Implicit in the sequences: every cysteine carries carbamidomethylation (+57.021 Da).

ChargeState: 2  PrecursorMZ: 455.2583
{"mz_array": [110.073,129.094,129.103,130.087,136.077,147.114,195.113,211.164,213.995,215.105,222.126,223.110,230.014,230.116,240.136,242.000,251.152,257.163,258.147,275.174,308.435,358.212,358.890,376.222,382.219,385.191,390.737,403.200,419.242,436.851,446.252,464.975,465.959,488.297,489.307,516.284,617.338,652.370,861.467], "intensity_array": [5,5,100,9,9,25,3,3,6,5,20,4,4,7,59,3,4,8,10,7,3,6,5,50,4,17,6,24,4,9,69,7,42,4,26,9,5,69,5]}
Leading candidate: EKYLTQK 99%
Mods: none; Calculated mass: 908.4967 Da; Explained intensity: 75%; Source protein: Anoctamin-6 (ANO6, Q4KMQ2); Position in protein: 870-876; Observed mass: 908.502 Da; Residues whose order the peaks leave open: none
Fragment annotation: {"129.103": "y1-H2O", "446.252": "parent-H2O++", "652.370": "y5", "240.136": "b2-H2O", "376.222": "y3", "489.307": "y4", "147.114": "y1", "403.200": "b3-H2O", "258.147": "b2", "130.087": "y1-NH3", "136.077": "imm(Y)", "516.284": "b4-H2O", "257.163": "y2-H2O", "275.174": "y2", "230.116": "internal TQ", "390.737": "y6++", "358.212": "y3-H2O", "617.338": "b5-H2O"}

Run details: The material is from Homo sapiens. Enzyme used for proteolysis: trypsin. Precursors were fragmented using HCD.